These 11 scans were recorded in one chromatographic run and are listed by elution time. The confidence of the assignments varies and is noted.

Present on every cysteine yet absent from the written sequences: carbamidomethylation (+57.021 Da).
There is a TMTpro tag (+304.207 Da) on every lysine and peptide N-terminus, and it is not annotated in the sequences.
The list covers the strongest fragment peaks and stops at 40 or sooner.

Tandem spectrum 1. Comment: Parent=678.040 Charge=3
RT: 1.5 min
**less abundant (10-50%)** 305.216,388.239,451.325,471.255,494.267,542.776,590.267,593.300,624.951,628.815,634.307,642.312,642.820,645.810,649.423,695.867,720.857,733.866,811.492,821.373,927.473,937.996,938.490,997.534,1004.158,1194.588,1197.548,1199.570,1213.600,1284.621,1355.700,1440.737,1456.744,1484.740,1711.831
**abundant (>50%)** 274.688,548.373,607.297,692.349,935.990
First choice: HRGEGENEAVTPK
Confidence in the match: high
Monoisotopic mass: 2031.0994 Da
Explained intensity: 51%
Residues the ladder does not order: H1-N7
Matched peaks: 451.325: y1, 548.373: y2, 274.688: y2²⁺, 649.423: y3, 542.776: b7²⁺, 1213.600: b8, 607.297: b8²⁺, 1284.621: b9, 642.820: b9²⁺, 692.349: b10²⁺, 1484.740: b11, 634.307: b9-NH3²⁺, 733.866: b11-H2O²⁺, 1456.744: a11, 305.216: whole tag

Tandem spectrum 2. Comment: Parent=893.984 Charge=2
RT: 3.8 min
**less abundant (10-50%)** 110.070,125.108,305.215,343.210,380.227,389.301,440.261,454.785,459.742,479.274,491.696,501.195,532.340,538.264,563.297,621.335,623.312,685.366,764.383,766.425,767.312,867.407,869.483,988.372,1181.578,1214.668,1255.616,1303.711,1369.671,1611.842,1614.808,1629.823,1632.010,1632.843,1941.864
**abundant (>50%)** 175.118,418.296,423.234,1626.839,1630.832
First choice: INQEELASGTPPAR
Confidence in the match: high
Monoisotopic mass: 1785.9546 Da
Explained intensity: 37%
Residues the ladder does not order: Q3-E5, L6-A7, S8-T10, P12-A13
Matched peaks: 175.118: y1, 343.210: y3, 440.261: y4, 685.366: y7, 869.483: y9, 1255.616: y12, 1369.671: y13, 418.296: b1, 532.340: b2, 423.234: y4-NH3, 501.195: NQEE internal, 305.215: whole tag

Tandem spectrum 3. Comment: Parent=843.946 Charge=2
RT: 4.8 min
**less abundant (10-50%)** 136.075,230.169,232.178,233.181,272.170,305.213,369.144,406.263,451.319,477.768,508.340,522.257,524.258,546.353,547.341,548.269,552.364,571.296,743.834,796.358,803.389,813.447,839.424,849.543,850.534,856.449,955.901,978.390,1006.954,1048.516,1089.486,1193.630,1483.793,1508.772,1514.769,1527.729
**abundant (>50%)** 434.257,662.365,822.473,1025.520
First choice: ELDPDSSMGK
Confidence in the match: high
Monoisotopic mass: 1685.8791 Da
Explained intensity: 44%
Residues the ladder does not order: P4-D5
Matched peaks: 451.319: y1, 508.340: y2, 813.447: y5, 1025.520: y7, 434.257: b1, 547.341: b2, 662.365: b3, 1048.516: b7, 856.449: b5-H2O, 406.263: a1, 305.213: whole tag

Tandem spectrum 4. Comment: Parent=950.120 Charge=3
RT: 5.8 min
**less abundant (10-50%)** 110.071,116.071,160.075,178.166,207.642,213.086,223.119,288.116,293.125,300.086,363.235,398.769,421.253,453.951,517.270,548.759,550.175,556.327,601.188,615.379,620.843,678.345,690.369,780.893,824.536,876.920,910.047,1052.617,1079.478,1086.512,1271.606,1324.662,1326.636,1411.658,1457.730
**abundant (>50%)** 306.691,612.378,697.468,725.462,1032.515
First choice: VAHIVTGEM(ox)DSYEPGAYTEGVM(ox)R
Confidence in the match: low
Matched peaks: 548.759: y10²⁺, 612.378: b3, 306.691: b3²⁺, 725.462: b4, 363.235: b4²⁺, 824.536: b5, 556.327: b8²⁺, 876.920: b13²⁺, 1032.515: y10-CH4SO, 1079.478: y10-NH3, 620.843: b9-H2O²⁺, 678.345: b10-H2O²⁺, 697.468: a4, 421.253: AHIV internal, 110.071: imm. H

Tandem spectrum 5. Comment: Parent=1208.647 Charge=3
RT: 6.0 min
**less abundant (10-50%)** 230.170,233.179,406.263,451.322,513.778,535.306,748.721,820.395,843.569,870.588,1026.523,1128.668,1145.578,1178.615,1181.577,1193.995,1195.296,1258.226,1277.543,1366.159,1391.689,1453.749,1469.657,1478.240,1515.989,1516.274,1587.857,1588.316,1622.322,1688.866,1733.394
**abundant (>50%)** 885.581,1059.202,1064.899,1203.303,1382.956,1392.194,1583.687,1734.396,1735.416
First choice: EEQEYEEEVEEEPRPAAKPPVVK
Confidence in the match: low
Matched peaks: 451.322: y1, 843.569: y5, 820.395: b4, 1469.657: b9, 406.263: a1, 535.306: a2

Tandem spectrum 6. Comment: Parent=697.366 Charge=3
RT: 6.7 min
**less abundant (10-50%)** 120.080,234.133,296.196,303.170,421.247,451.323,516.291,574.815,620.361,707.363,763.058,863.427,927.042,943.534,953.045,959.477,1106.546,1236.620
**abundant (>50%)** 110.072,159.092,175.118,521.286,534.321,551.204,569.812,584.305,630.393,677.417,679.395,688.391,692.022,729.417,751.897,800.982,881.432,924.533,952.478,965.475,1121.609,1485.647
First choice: ESWSSAPELPEELRR
Confidence in the match: fairly high
Monoisotopic mass: 2089.0765 Da
Explained intensity: 26%
Residues the ladder does not order: E1-S2, P7-R14
Matched peaks: 175.118: y1, 569.812: y9²⁺, 521.286: b2, 707.363: b3, 881.432: b5, 952.478: b6, 1121.609: y9-NH3, 863.427: b5-H2O, 159.092: imm. W

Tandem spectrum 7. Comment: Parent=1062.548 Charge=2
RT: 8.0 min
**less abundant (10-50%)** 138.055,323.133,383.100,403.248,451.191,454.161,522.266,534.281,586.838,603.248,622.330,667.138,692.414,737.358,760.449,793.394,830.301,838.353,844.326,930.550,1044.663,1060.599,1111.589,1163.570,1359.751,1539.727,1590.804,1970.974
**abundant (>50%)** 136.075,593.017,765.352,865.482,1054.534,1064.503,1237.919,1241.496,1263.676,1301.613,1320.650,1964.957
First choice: NDSLAGVVIADNEYPSR
Confidence in the match: fairly high
Monoisotopic mass: 2123.0820 Da
Explained intensity: 22%
Residues the ladder does not order: N1-D2, S3-V7, I9-D11, N12-E13, Y14-R17
Matched peaks: 522.266: y4, 765.352: y6, 1064.503: y9, 1163.570: y10, 1590.804: y15, 534.281: b2, 1060.599: b8, 1359.751: b11, 136.075: imm. Y

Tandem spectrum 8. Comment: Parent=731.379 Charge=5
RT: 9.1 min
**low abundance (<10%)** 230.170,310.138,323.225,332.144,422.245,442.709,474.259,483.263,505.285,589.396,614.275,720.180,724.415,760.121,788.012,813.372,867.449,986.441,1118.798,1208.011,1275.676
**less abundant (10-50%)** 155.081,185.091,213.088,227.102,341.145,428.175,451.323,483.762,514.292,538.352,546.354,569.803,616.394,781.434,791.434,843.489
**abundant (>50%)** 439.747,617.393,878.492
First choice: AGLAPETTETPAGASETAQATDLSLSPGGESK
Confidence in the match: fairly high
Monoisotopic mass: 3651.8612 Da
Explained intensity: 72%
Residues the ladder does not order: A1-L3, P5-E6, T7-T10, P11-L25, G29-E30
Matched peaks: 451.323: y1, 538.352: y2, 724.415: y4, 781.434: y5, 878.492: y6, 439.747: y6²⁺, 483.263: y7²⁺, 546.354: b3, 617.393: b4, 843.489: b6, 1275.676: b10, 474.259: y7-H2O²⁺, 589.396: a4, 155.081: PG internal, 185.091: SP internal, 227.102: PE internal, 332.144: ETT internal, 341.145: PGGE internal, 428.175: PGGES internal, 483.762: y7²⁺+i

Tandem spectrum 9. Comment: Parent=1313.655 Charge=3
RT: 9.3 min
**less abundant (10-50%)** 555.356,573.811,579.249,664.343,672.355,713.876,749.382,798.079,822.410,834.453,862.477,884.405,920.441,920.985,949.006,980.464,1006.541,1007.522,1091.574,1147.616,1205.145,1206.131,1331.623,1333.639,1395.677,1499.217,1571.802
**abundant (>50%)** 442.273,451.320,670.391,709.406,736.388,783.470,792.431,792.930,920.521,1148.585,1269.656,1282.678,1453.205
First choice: HIDIHPENTHILDGNAVDLQAECDAFEEK
Confidence in the match: fairly high
Monoisotopic mass: 3937.9402 Da
Explained intensity: 49%
Residues the ladder does not order: P6-E7, N8-G14, N15-D18, Q20-A21, E22-F26
Matched peaks: 451.320: y1, 709.406: y3, 1331.623: y8, 822.410: y11²⁺, 442.273: b1, 555.356: b2, 670.391: b3, 783.470: b4, 920.521: b5, 573.811: b7²⁺, 949.006: b14²⁺, 1148.585: b18²⁺, 1205.145: b19²⁺, 920.441: y13-H2O²⁺, 1453.205: y23-NH3²⁺, 672.355: b9-H2O²⁺, 579.249: PENTH internal

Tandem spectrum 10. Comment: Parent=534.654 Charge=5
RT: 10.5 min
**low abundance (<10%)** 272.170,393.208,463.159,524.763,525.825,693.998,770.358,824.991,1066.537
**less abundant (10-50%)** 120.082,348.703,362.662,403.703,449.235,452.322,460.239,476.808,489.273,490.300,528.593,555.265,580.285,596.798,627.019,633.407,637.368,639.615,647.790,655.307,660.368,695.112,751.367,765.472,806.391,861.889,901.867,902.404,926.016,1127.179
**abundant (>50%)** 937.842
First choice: NAFACFDEEASGFIHEDHLR
Confidence in the match: fairly high
Monoisotopic mass: 2668.2301 Da
Explained intensity: 23%
Residues the ladder does not order: N1-A2, A4-D7, E8-G12, H15-R20
Matched peaks: 806.391: y6, 403.703: y6²⁺, 460.239: y7²⁺, 1066.537: y8, 770.358: y13²⁺, 490.300: b2, 637.368: b3, 524.763: y8-H2O²⁺, 596.798: y10-H2O²⁺, 120.082: imm. F

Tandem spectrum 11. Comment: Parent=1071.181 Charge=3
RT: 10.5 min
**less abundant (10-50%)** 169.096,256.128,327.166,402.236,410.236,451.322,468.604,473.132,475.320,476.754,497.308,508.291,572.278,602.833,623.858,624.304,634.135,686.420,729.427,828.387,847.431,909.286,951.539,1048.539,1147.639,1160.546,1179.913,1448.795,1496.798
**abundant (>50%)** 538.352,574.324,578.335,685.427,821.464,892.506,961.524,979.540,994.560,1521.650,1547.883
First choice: GISTSAASPAVGTVGMDMDEDDDFSK
Confidence in the match: fairly high
Monoisotopic mass: 3210.5194 Da
Explained intensity: 40%
Residues the ladder does not order: G1-I2, S3-A6, P9-A10, V11-D23
Matched peaks: 451.322: y1, 538.352: y2, 685.427: y3, 475.320: b2, 821.464: b6, 892.506: b7, 979.540: b8, 1147.639: b10, 961.524: b8-H2O, 951.539: a8, 256.128: ASP internal, 327.166: AASP internal

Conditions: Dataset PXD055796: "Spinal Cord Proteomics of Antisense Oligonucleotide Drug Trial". The sample was obtained from Homo sapiens. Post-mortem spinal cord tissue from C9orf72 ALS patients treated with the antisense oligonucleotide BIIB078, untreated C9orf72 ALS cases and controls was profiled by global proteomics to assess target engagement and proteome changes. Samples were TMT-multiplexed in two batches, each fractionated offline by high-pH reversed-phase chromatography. Sample conditions: run type: fraction series; material: spinal cord tissue; extract: high-pH reversed-phase peptide fraction; fraction: 56. Cleavage enzyme: trypsin. Tandem mass spectra were obtained on Orbitrap Astral by means of HCD fragmentation.